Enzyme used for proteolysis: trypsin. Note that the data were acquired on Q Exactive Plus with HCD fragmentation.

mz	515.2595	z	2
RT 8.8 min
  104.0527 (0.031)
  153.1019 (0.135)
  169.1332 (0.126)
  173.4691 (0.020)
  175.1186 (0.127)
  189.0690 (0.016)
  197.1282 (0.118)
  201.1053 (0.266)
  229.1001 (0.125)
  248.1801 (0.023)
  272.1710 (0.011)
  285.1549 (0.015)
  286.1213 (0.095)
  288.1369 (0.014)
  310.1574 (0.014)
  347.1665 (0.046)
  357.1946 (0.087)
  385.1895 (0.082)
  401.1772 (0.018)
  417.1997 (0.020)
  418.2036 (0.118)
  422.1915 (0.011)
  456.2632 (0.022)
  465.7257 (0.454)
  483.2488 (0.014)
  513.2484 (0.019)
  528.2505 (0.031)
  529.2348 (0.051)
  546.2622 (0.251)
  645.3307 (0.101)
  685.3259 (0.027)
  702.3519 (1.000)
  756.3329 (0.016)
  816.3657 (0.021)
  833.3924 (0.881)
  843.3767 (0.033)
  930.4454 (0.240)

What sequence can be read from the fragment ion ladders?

For the precursor at m/z 515.2595 in charge state 2+, the neutral mass is 1028.504 Da.

y fragments, read from the C-terminus, starting with one water and one proton (19.018):
y1 175.1186: +156.1008 = R
y3 347.1665: +172.0479 = maybe D + G; order not shown
y4 418.2036: +71.0371 = A
y5 546.2622: +128.0586 = Q
y6 645.3307: +99.0685 = V
y7 702.3519: +57.0212 = G
y8 833.3924: +131.0405 = M
y9 930.4454: +97.0530 = P
Gap from the last y ion to MH+: 99.07 = V

b series read N-terminus first; origin at a proton (1.007):
b2 197.1282: +196.1209 = maybe P + V; order not shown
b4 385.1895: +188.0613 = maybe G + M, or S + T; order not shown

What the steps support is VPMGVQA(172.0479 Da)R; they leave the rest open.

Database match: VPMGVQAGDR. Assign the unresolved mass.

172.0479: GD, 172.048 by calculation
The peptide's calculated mass is 1028.507 Da.

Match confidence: almost certain, 99%
Fragment matches:
y7	702.3519
y8	833.3924
y9(2+)	465.7257
PM-CO internal	201.1053
y5	546.2622
y9	930.4454
y1	175.1186
a2	169.1332
PM internal	229.1001
y4	418.2036
b2	197.1282
y6	645.3307
PMG internal	286.1213
a4	357.1946
b4	385.1895
y5-NH3	529.2348
y3	347.1665
y5-H2O	528.2505
immonium M	104.0527
y7-NH3	685.3259
y8-NH3	816.3657
y8(2+)	417.1997
PMGVQ internal	513.2484
y4-NH3	401.1772
MG internal	189.0690
GVQ internal	285.1549
MGV internal	288.1369
b3-H2O	310.1574